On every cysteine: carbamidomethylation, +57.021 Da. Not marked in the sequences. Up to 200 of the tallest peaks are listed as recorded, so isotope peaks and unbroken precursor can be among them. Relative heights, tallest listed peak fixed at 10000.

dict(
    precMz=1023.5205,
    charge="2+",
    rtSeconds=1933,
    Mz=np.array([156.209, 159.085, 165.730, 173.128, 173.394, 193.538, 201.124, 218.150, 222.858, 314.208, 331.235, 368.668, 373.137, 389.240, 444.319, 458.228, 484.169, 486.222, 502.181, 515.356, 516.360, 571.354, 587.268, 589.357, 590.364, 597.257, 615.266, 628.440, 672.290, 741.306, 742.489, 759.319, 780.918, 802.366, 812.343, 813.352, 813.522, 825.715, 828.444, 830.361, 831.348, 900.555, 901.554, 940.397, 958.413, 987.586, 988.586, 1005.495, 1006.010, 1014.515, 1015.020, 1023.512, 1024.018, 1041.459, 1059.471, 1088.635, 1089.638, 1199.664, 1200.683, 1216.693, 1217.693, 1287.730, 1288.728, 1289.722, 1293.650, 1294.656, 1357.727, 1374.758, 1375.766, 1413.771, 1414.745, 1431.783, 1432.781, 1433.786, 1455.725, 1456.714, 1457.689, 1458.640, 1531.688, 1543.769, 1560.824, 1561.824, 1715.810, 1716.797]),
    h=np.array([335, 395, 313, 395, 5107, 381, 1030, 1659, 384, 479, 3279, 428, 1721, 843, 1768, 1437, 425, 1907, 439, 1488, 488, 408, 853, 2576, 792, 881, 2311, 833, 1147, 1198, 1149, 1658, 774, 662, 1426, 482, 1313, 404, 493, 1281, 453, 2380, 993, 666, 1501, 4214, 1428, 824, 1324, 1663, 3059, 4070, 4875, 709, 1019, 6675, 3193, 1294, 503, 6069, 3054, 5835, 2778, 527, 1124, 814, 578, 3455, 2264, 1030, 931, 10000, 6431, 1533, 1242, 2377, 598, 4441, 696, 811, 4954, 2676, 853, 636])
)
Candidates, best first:
- GAQ[Deamidated]DLQ[Deamidated]GSAQTSSANLAIIAK (high, 95%)
Elemental formula: C85H144N24O34; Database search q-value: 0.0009; Protein: NMT1/THI5 like protein (FEAC_16880, A0A0D8FTJ8); Taxon: Ferrimicrobium acidiphilum; Neutral mass: 2045.026 Da
Annotation:
201.124: y2-NH3
218.150: y2
314.208: y3-NH3
331.235: y3
373.137: b4
444.319: y4
458.228: a5
486.222: b5
515.356: y5
516.360: y5 13C
587.268: a6
597.257: b6-H2O
615.266: b6
628.440: y6
672.290: b7
741.306: b8-H2O
742.489: y7
759.319: b8
780.918: y16^2
802.366: a9
812.343: b9-H2O
813.352: b9-H2O 13C
813.522: y8
828.444: y17-H2O^2
830.361: b9
900.555: y9
901.554: y9 13C
940.397: b10-H2O
958.413: b10
987.586: y10
988.586: y10 13C
1014.515: parent-H2O^2
1015.020: parent-NH3^2
1041.459: b11-H2O
1059.471: b11
1088.635: y11
1089.638: y11 13C
1199.664: y12-NH3
1216.693: y12
1217.693: y12 13C
1287.730: y13
1288.728: y13 13C
1289.722: y13 13C2
1357.727: y14-NH3
1374.758: y14
1375.766: y14 13C
1413.771: y15-H2O
1414.745: y15-NH3
1431.783: y15
1432.781: y15 13C
1433.786: y15 13C2
1531.688: b16
1560.824: y16
1561.824: y16 13C
1715.810: b18

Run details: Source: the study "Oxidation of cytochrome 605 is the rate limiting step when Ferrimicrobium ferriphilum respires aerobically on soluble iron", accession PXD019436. Biological source: Ferrimicrobium acidiphilum DSM 19497. Conditions of this sample: run type: fraction series; strain: DSM 19497; material: cells; fraction: basic reverse phase fraction 07. Enzymatic digestion was performed using trypsin. Fragmentation by HCD; spectra measured on Orbitrap Fusion.